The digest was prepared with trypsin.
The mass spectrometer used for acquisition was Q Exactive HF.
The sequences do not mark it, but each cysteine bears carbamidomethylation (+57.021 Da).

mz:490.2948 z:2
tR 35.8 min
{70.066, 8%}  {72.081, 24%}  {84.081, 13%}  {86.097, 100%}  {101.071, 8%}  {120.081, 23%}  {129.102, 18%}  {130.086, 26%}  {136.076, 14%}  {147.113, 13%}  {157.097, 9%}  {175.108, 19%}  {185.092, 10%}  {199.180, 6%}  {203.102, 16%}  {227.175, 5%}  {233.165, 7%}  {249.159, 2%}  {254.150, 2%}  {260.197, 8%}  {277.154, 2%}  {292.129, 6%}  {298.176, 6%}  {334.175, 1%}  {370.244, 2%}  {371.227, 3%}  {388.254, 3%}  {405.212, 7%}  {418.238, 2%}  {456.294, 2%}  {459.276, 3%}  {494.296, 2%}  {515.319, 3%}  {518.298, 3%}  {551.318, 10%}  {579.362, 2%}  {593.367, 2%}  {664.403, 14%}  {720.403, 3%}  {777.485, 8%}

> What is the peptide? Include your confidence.
TTILYQIK
Estimated confidence: 99%
Close rivals: -

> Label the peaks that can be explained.
84.08 imm. K-17
86.10 imm. L/I
101.07 imm. Q
129.10 y1-18
130.09 y1-17
136.08 imm. Y
147.11 y1
175.11 a2
185.09 b2-18
199.18 int IL-28
203.10 b2
227.18 int IL
249.16 int LY-28
260.20 y2
277.15 int LY
292.13 int YQ
298.18 b3-18
370.24 y3-18
371.23 y3-17
388.25 y3
405.21 int LYQ
518.30 int ILYQ
551.32 y4
664.40 y5
777.49 y6

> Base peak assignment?
The ion observed at m/z 86.097 is imm. L/I. It represents the immonium ion of leucine or isoleucine.

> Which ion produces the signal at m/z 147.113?
The ion at m/z 147.113 is y1, corresponding to the last residue (K), charge 1+.

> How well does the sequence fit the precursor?
theoretical_mz=490.2948; error=+0.1 ppm.